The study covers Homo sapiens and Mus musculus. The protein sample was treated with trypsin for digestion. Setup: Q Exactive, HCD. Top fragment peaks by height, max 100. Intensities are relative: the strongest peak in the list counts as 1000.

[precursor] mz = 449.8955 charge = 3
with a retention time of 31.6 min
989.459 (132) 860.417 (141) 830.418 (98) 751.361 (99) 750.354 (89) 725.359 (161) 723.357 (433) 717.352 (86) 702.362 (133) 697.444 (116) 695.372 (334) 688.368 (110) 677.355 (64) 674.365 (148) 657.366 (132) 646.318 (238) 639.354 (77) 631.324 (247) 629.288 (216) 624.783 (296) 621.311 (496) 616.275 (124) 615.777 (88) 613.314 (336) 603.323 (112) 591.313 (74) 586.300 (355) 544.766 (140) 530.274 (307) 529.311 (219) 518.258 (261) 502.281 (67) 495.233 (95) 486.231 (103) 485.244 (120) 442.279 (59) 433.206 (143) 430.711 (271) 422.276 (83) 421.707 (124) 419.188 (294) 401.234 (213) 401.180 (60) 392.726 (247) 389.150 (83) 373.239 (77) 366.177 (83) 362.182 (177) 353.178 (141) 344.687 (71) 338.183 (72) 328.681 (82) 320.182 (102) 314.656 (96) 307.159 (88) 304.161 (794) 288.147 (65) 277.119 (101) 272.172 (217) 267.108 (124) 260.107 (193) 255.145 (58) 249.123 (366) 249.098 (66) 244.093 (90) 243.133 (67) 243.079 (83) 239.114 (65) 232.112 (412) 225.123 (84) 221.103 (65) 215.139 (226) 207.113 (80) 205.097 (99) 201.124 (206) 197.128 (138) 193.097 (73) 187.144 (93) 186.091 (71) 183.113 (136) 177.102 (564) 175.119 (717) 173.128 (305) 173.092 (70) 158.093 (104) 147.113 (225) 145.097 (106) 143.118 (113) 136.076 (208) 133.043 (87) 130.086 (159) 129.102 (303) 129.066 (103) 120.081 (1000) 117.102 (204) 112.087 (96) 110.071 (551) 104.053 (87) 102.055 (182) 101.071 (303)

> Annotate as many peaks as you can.
175.119 [y1 +R]; 304.161 [y2 +E]; 419.188 [y3 +D]; 518.258 [y4 +V]; 646.318 [y5 +Q]; 717.352 [y6 +A]; 288.147 [b2 +RM]; 401.234 [b3 +I]; 530.274 [b4 +E]; 631.324 [b5 +T]; 702.362 [b6 +A]; 830.418 [b7 +Q]; 158.093 [y1-NH3]; 401.180 [y3-H2O]; 629.288 [y5-NH3]; 314.656 [y5-H2O++]; 613.314 [b5-H2O]; 307.159 [b5-H2O++]; 373.239 [a3]; 502.281 [a4]; 674.365 [a6]; 101.071 [Imm-Q]; 102.055 [Imm-E]; 104.053 [Imm-M]; 112.087 [Imm-R-NH3]

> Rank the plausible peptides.
RMIETAQVDER
Confidence: confident, 99%
Likely interfering peptide: VC(cam)VEHHTFYR/3 at m/z 449.88, with 260.107 [b2]; 338.183 [y2]; 586.300 [y4]; 723.357 [y5]; 860.417 [y6]; 989.459 [y7]